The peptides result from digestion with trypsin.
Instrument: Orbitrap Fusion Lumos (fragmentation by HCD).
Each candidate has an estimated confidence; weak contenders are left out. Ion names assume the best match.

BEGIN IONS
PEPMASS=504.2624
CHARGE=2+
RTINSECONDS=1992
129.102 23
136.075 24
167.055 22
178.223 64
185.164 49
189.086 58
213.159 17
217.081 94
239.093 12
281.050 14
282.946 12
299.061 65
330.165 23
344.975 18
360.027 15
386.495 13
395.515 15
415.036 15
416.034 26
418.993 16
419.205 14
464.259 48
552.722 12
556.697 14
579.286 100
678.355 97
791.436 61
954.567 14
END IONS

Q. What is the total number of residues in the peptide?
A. The peptide is 9 residues long.

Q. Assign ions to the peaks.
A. [(185.164, "internal IV-28"), (189.086, "a(2)"), (213.159, "internal IV"), (217.081, "b(2)"), (330.165, "b(3)"), (464.259, "y(4)"), (579.286, "y(5)"), (678.355, "y(6)"), (791.436, "y(7)")]

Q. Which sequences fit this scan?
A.
1. SEIVDAAFR, 99%

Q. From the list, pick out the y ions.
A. y4, y5, y6 and y7.

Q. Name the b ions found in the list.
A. b2 and b3.